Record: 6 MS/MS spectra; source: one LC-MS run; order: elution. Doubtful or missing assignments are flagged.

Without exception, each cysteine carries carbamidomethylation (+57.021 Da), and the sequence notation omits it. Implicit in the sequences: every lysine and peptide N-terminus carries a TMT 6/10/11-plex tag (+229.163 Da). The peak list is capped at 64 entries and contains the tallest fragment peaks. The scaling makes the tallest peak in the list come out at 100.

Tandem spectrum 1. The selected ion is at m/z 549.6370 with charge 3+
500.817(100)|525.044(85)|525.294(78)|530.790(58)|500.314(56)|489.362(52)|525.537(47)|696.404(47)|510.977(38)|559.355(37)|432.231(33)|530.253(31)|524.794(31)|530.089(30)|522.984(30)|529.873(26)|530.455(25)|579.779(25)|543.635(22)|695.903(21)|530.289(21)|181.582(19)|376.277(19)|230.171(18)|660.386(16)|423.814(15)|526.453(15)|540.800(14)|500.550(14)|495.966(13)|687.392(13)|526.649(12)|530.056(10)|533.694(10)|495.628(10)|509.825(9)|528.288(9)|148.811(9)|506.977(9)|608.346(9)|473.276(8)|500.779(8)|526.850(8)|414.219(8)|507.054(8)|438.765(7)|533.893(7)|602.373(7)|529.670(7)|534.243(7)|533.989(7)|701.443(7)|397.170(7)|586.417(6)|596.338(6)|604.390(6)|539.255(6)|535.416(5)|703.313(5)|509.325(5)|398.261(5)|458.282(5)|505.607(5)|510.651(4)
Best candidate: SDSKS[Phospho]DIK - strong
Observed mass: 1645.889 Da
What each peak is: 376.28 y1+, 489.36 y2+, 604.39 y3+, 608.35 y6++, 432.23 b2+, 438.77 b4++, 579.78 b6++, 559.36 y6-H3PO4++, 414.22 b2-H2O+, 473.28 b5-H3PO4++, 530.79 b6-H3PO4++, 543.64 parent-H2O+++, 230.17 cleaved tag

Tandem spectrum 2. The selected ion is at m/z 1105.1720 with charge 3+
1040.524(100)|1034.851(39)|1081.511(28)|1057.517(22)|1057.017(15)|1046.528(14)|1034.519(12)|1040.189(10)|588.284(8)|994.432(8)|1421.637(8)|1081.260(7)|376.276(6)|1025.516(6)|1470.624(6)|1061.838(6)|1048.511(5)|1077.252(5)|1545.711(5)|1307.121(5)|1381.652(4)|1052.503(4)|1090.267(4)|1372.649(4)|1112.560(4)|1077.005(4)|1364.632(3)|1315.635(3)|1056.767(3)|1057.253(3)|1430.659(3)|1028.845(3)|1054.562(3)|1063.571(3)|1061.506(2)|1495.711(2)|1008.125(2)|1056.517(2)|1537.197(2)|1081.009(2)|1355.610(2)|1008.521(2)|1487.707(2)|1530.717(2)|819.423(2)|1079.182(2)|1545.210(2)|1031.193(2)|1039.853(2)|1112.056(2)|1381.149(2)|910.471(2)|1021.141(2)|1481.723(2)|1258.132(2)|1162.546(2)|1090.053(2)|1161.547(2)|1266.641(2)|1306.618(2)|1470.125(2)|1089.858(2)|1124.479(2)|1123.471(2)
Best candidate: ENDQYDEKRS[Phospho]IQYNGNS[Phospho]YDK - moderate; alternatively ENDQYDEKRS[Phospho]IQYNGNSY[Phospho]DK - very weak
Observed mass: 3312.494 Da
What each peak is for the first candidate: 376.28 y1+, 588.28 b3+, 994.43 b6+, 1123.47 b7+, 1161.55 b14++, 1112.56 b14-H3PO4++, 1124.48 b7+ M+1

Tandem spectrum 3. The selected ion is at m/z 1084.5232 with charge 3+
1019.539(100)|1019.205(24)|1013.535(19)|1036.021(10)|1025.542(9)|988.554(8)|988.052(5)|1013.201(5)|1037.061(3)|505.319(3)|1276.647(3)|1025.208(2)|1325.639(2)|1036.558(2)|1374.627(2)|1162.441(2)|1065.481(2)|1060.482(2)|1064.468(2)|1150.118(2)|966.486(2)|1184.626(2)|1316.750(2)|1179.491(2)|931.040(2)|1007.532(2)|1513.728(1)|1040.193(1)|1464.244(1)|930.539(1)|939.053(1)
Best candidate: TQELKEEGKEDDAHS[Phospho]S[Phospho]DEK - strong
Observed mass: 3250.548 Da
What each peak is: 505.32 y2+, 1162.44 y7+, 1316.75 b7+, 930.54 b10++, 988.05 b11++, 1064.47 y7-H3PO4+, 1179.49 y8-H3PO4+, 1036.56 b12-H2O++, 1037.06 b12-NH3++, 931.04 b10++ M+1, 988.55 b11++ M+1

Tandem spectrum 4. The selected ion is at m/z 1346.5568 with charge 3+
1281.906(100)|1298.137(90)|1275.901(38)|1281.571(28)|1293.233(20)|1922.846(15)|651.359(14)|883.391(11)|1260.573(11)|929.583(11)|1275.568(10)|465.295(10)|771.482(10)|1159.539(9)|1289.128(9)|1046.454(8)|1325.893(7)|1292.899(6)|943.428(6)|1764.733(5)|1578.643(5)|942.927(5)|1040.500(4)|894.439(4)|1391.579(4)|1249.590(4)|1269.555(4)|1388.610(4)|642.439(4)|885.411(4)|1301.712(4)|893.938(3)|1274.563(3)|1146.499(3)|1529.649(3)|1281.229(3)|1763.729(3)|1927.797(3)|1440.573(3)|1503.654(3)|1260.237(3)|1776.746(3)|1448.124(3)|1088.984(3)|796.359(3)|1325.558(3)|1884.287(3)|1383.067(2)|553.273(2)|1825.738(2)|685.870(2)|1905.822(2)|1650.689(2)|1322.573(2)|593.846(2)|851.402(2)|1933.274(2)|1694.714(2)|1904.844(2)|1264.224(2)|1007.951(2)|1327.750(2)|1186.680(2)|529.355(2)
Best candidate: NKIDQEDS[Phospho]TMS[Phospho]DEYNM[Oxidation]NNDLYSNEYTNR - moderate; alternatively NKIDQEDS[Phospho]T[Phospho]MSDEYNM[Oxidation]NNDLYSNEYTNR - very weak; alternatively NKIDQEDST[Phospho]MS[Phospho]DEYNM[Oxidation]NNDLYSNEYTNR - very weak
Observed mass: 4036.649 Da
What each peak is for the first candidate: 553.27 y4+, 796.36 y6+, 883.39 y7+, 1046.45 y8+, 1159.54 y9+, 1274.56 y10+, 1388.61 y11+, 1763.73 y14+, 929.58 b4+, 465.30 b4++, 1186.68 b6+, 593.85 b6++, 1301.71 b7+, 651.36 b7++, 685.87 b8-H3PO4++, 885.41 b11-H3PO4++, 942.93 b12-H3PO4++, 1088.98 b14-H3PO4++, 943.43 b12-H3PO4++ M+1, 1764.73 y14+ M+1

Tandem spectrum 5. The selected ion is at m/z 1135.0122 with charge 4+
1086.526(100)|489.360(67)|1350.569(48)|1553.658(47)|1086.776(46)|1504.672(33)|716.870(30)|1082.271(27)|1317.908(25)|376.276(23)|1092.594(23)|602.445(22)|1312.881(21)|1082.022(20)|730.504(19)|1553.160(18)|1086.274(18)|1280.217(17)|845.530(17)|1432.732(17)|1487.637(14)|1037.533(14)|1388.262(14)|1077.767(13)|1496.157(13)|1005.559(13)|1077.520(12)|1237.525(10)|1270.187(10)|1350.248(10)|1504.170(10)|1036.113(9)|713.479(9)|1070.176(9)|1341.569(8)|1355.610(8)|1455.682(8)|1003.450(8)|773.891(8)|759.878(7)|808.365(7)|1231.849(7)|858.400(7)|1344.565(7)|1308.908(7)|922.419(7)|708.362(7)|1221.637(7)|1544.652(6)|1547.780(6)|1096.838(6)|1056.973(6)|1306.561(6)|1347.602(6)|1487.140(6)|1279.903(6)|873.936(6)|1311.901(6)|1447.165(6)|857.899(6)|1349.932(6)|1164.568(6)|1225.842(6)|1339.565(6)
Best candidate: ARIFS[Phospho]EEENTEVES[Phospho]AENNHTNSLNPNESCDQIIK - weak; alternatively ARIFSEEENT[Phospho]EVES[Phospho]AENNHTNSLNPNESCDQIIK - very weak; alternatively ARIFS[Phospho]EEENTEVESAENNHTNS[Phospho]LNPNESCDQIIK - very weak; alternatively ARIFS[Phospho]EEENTEVESAENNHT[Phospho]NSLNPNESCDQIIK - very weak
Observed mass: 4536.020 Da
What each peak is for the first candidate: 376.28 y1+, 489.36 y2+, 602.45 y3+, 730.50 y4+, 845.53 y5+, 1005.56 y6+, 1092.59 y7+, 1221.64 y8+, 1432.73 y10+, 716.87 y10++, 773.89 y11++, 1347.60 y21++, 808.37 b11++, 857.90 b12++, 922.42 b13++, 1553.16 b24++, 713.48 y4-NH3+, 708.36 y10-NH3++, 1056.97 b16-H3PO4++, 1487.14 b23-H2O++, 1504.17 b24-H3PO4++, 1544.65 b24-NH3++, 858.40 b12++ M+1, 1487.64 b23-H2O++ M+1, 1504.67 b24-H3PO4++ M+1, 1553.66 b24++ M+1

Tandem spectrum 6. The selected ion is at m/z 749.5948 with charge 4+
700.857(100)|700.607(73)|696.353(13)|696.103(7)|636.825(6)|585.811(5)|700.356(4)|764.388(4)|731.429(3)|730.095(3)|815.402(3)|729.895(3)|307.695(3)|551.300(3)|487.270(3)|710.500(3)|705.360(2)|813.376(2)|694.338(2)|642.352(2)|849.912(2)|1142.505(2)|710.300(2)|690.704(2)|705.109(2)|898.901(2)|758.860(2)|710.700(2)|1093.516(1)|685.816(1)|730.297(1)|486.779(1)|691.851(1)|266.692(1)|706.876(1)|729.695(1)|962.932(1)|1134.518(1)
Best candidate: RLDMLNES[Phospho]LEDTES[Phospho]YYDRK - strong; alternatively RLDMLNES[Phospho]LEDT[Phospho]ESYYDRK - very weak
Observed mass: 2994.350 Da
What each peak is for the first candidate: 266.69 y2++, 487.27 y5++, 685.82 y8++, 307.70 b3++, 486.78 b6++, 551.30 b7++, 813.38 b11++, 636.83 y8-H3PO4++, 694.34 y9-H3PO4++, 758.86 y10-H3PO4++, 815.40 y11-H3PO4++, 898.90 y12-H3PO4++, 1142.51 y16-H3PO4++, 585.81 b8-H3PO4++, 642.35 b9-H3PO4++, 706.88 b10-H3PO4++, 764.39 b11-H3PO4++, 962.93 b14-H3PO4++

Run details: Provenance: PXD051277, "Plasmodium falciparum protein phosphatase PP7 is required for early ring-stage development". The sample derives from Plasmodium falciparum 3D7. Conditions of this sample: strain: 3D7 DiCre PP7-HA:loxP; material: schizonts (saponin-lysed parasite pellet); medium: RPMI 1640 with Albumax II in human erythrocytes; extract: SMOAC phosphopeptide enrichment, basic reversed-phase fractionation; tmt channels: vehicle (DMSO) vs rapamycin-induced PP7 disruption, 5 each; fraction: fraction 4. Proteins were subjected to digestion with trypsin. Which instrument and fragmentation? Orbitrap Eclipse and CID.